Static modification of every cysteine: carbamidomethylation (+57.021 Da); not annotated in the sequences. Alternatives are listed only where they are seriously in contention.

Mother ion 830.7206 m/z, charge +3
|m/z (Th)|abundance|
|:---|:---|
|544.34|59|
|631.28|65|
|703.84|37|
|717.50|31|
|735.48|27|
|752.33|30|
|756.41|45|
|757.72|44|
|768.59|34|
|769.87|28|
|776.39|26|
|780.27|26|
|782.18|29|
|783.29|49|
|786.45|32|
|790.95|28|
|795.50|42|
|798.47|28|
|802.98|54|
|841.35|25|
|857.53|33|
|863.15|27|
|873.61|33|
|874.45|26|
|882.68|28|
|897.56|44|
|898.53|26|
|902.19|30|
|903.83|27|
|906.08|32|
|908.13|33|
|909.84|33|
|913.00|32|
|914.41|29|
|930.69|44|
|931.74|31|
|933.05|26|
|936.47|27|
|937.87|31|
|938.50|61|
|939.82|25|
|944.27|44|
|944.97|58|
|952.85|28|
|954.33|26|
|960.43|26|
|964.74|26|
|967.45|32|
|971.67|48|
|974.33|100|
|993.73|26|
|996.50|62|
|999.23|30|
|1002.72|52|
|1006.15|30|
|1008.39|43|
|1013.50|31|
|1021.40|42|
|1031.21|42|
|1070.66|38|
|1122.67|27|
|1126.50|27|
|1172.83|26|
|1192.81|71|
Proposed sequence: DFYKTIEVEGWTFNESGPNEK
Confidence: 0.99
PTMs: none
Chemical formula: C113H160N26O38
Bond coverage: 8 of 20
Protein match: Squalene synthase (erg9, P36596)
Species: Schizosaccharomyces pombe
Order taken from the database: D1-E7, E9-W11, F13-E15, P18-E20
Labelled peaks: 544.34 y5, 631.28 y6, 735.48 b12²⁺, 897.56 b7, 898.53 b7+i, 930.69 b15²⁺, 974.33 b16²⁺, 996.50 b8, 1002.72 b17²⁺, 1021.40 y9, 1122.67 y10, 1172.83 b20²⁺

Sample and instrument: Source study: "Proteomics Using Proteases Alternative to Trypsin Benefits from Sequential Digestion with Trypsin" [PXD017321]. The sample was taken from Schizosaccharomyces pombe OY26. Experimental condition: strain: oy26; material: whole cell lysate; extract: in-gel digest with AspN. Digest: Asp-N. Instrument: LTQ Orbitrap Elite, CID. Fragment masses are of low resolution, good to about 0.5 m/z.